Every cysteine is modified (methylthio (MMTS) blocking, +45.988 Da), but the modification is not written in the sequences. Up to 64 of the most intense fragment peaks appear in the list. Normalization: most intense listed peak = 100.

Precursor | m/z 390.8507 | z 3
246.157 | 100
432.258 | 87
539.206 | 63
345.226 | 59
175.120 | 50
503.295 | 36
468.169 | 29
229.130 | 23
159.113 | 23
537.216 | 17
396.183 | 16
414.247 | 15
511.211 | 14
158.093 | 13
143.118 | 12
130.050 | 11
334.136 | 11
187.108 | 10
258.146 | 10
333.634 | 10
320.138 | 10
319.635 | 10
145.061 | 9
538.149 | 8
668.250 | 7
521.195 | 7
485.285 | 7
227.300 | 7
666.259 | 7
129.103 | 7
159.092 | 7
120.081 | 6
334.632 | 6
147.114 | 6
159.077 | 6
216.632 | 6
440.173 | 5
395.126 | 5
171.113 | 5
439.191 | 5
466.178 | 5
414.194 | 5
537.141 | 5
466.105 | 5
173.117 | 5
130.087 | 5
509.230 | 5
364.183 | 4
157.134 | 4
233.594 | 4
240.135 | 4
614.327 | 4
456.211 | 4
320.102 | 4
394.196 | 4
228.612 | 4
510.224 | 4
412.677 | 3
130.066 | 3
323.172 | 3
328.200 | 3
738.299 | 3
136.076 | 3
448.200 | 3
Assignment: SGLADAEASVAR plus an aluminium ion in place of three protons (+23.958 Da), site not determined
Confidence: 90%
Measured neutral mass: 1169.530 Da
Peaks accounted for:
246.157 | 100 (y2)
432.258 | 87 (y4)
539.206 | 63 (b6)
345.226 | 59 (y3)
175.120 | 50 (y1)
503.295 | 36 (y5)
468.169 | 29 (b5)
229.130 | 23 (y2-NH3)
159.113 | 23 (internal SV-CO)
537.216 | 17 (unassigned)
396.183 | 16 (unassigned)
414.247 | 15 (y4-H2O)
511.211 | 14 (a6)
158.093 | 13 (y1-NH3)
143.118 | 12 (internal GL-CO)
130.050 | 11 (unassigned)
334.136 | 11 (unassigned)
187.108 | 10 (internal SV)
258.146 | 10 (b3)
333.634 | 10 (unassigned)
320.138 | 10 (unassigned)
319.635 | 10 (unassigned)
145.061 | 9 (b2)
538.149 | 8 (unassigned)
668.250 | 7 (b7)
521.195 | 7 (b6-H2O)
485.285 | 7 (y5-H2O)
227.300 | 7 (unassigned)
666.259 | 7 (unassigned)
129.103 | 7 (unassigned)
159.092 | 7 (unassigned)
120.081 | 6 (unassigned)
334.632 | 6 (unassigned)
147.114 | 6 (unassigned)
159.077 | 6 (internal AS)
216.632 | 6 (y4++)
440.173 | 5 (a5)
395.126 | 5 (unassigned)
171.113 | 5 (internal GL)
439.191 | 5 (unassigned)
466.178 | 5 (unassigned)
414.194 | 5 (unassigned)
537.141 | 5 (unassigned)
466.105 | 5 (unassigned)
173.117 | 5 (y3++)
130.087 | 5 (unassigned)
509.230 | 5 (unassigned)
364.183 | 4 (unassigned)
157.134 | 4 (unassigned)
233.594 | 4 (unassigned)
240.135 | 4 (b3-H2O)
614.327 | 4 (y6-H2O)
456.211 | 4 (unassigned)
320.102 | 4 (unassigned)
394.196 | 4 (unassigned)
228.612 | 4 (unassigned)
510.224 | 4 (unassigned)
412.677 | 3 (y8-H2O++)
130.066 | 3 (unassigned)
323.172 | 3 (unassigned)
328.200 | 3 (y3-NH3)
738.299 | 3 (unassigned)
136.076 | 3 (unassigned)
448.200 | 3 (y9-H2O++)

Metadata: organism=Arabidopsis thaliana. Sample details: strain: Col-0; material: seedlings, 7-day-old; extract: streptavidin pull-down of biotinylated proteins, on-bead trypsin digest. Proteins were cut into peptides with trypsin. Peptides were fragmented with HCD and the spectra were recorded on Orbitrap Exploris 480.